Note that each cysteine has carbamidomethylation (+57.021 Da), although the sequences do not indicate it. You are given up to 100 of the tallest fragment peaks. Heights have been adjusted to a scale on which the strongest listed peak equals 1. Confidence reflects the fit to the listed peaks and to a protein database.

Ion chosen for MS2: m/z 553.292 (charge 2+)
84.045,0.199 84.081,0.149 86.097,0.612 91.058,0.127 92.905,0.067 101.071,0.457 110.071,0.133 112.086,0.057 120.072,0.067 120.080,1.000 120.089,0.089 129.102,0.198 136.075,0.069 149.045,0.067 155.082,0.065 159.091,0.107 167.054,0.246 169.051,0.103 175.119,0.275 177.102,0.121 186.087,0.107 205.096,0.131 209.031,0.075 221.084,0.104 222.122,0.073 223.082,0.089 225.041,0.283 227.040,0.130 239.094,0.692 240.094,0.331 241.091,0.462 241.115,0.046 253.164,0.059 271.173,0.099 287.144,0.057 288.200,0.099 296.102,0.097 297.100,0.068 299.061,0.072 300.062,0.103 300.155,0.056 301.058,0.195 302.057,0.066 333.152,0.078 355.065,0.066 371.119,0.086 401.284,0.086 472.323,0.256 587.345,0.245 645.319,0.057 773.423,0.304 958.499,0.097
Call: FGQWDALLR (high)
Modifications: none | Chemical formula: C52H76N14O13 | Monoisotopic mass: 1104.5716 Da | Intensity explained: 47% | Bond coverage: 8 of 8
Peaks accounted for:
* 175.119 = y1
* 288.200 = y2
* 401.284 = y3
* 472.323 = y4
* 587.345 = y5
* 773.423 = y6
* 958.499 = y8
* 205.096 = b2
* 333.152 = b3
* 271.173 = y2-NH3
* 177.102 = a2
* 84.045 = immonium Q-NH3
* 86.097 = immonium L/I
* 101.071 = immonium Q
* 112.086 = immonium R-NH3
* 120.080 = immonium F
* 159.091 = immonium W

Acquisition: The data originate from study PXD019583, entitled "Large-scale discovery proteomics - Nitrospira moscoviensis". Sample from Nitrospira moscoviensis. Sample details: run type: fraction series; strain: M-1; genome: NZ_CP011801.1; material: cells; medium: NOB mineral salts medium with nitrite; setting: membrane bioreactor, steady state; extract: soluble protein fraction, high pH reversed-phase fractionated; fraction: high pH fraction 7. The enzyme used for digestion was trypsin. The mass spectrometer used for acquisition was Q Exactive.